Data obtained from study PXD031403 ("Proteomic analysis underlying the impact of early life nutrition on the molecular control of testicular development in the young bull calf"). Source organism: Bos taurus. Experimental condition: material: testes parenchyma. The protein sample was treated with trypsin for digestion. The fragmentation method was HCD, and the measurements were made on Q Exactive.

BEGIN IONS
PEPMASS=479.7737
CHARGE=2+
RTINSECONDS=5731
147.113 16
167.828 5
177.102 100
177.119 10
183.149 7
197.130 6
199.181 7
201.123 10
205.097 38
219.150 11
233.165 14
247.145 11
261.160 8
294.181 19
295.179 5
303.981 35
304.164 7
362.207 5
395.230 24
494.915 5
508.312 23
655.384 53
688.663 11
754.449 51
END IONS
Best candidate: GFVFITFK [99%]
Modified residues: none; Error: +0.5 ppm; Intensity explained: 79%; Bond coverage: 6 of 7; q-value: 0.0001; Species: Bos taurus; Observed mass: 957.533 Da
Assignments: {"147.113": "y1", "177.102": "a2", "205.097": "b2", "219.150": "internal FV-CO", "233.165": "internal FI-CO", "247.145": "internal FV", "261.160": "internal FI", "294.181": "y2", "304.164": "b3", "362.207": "internal FIT", "395.230": "y3", "508.312": "y4", "655.384": "y5", "754.449": "y6"}